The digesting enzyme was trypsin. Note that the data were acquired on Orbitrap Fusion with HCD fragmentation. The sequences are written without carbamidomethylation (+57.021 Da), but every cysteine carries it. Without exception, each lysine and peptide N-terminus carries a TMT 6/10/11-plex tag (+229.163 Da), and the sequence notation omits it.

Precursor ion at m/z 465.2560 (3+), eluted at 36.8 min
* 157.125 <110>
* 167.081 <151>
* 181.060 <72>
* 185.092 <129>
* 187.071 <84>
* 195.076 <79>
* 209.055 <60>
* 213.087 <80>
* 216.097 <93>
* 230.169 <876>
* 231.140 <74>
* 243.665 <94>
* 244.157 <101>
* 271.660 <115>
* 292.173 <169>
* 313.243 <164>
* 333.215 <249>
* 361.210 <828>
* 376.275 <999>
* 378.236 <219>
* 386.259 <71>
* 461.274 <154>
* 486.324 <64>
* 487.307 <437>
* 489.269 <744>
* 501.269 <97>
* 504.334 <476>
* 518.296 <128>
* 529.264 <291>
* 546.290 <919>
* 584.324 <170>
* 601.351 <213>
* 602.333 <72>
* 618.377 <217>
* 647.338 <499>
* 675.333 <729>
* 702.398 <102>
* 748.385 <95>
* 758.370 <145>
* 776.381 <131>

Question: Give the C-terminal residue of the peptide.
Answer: Lysine, written K.

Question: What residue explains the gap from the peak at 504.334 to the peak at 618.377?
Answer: Delta = 114.043; match: asparagine (N) (residue mass 114.043).

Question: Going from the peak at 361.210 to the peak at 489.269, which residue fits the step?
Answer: That is a gap of 128.059, so it matches glutamine (Q) (residue mass 128.059).

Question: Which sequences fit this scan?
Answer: MQGETNQK (prob. 0.99)

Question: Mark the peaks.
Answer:
| m/z | ion |
|---|---|
| 376.275 | y1 |
| 504.334 | y2 |
| 618.377 | y3 |
| 361.210 | b1 |
| 489.269 | b2 |
| 546.290 | b3 |
| 675.333 | b4 |
| 776.381 | b5 |
| 486.324 | y2-H2O |
| 487.307 | y2-NH3 |
| 244.157 | y2-NH3²⁺ |
| 601.351 | y3-NH3 |
| 702.398 | y4-NH3 |
| 529.264 | b3-NH3 |
| 758.370 | b5-H2O |
| 333.215 | a1 |
| 461.274 | a2 |
| 518.296 | a3 |
| 647.338 | a4 |
| 748.385 | a5 |
| 187.071 | internal GE |
| 216.097 | internal TN |
| 230.169 | cleaved tag |

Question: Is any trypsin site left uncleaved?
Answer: None were missed.

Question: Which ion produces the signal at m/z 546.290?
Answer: The ion b3 accounts for m/z 546.290: the first 3 residues (MQG), charge 1+.

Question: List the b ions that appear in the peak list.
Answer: b1, b2, b3, b4 and b5.

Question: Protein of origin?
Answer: Myosin heavy chain, muscle (Mhc, P05661), residues 997 to 1004 (other genes whose proteins hold it: 2).